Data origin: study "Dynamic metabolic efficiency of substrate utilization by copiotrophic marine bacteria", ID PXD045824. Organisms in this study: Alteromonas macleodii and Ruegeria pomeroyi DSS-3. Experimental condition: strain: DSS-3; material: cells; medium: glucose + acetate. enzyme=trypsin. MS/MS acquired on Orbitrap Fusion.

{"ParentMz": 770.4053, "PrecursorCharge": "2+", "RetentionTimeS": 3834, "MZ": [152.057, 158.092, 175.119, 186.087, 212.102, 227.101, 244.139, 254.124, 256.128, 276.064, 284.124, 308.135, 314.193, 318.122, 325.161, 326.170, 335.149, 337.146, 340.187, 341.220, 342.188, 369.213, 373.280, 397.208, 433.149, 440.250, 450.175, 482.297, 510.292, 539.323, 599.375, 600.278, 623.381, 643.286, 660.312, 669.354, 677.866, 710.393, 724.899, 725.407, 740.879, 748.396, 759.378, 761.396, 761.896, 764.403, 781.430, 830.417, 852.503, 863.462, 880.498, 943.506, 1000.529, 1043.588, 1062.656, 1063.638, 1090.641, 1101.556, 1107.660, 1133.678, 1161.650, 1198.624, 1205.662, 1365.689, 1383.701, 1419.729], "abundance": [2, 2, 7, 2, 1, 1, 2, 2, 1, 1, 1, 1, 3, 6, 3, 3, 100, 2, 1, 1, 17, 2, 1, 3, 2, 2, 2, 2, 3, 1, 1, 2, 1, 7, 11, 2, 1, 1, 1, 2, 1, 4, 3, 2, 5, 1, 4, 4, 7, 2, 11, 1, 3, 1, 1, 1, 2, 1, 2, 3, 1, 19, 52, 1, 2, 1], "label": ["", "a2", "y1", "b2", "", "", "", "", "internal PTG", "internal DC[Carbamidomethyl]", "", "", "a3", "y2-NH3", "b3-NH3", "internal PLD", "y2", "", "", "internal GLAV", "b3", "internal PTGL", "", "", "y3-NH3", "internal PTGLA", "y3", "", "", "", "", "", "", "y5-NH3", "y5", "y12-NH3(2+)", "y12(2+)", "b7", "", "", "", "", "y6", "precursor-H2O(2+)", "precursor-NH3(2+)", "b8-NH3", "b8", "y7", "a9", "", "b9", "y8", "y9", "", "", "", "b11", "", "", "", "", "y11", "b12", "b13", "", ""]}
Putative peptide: ANRPTGLAVPLDC[Carbamidomethyl]R (prob. 99%)
Explained intensity: 85% | Bond coverage: 10 of 13 | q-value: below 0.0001 | Protein match: Uncharacterized protein (SPO2964, Q5LP84) | Protein positions: 203-216 | Order taken from the database: A1-N2, P4-T5, P10-L11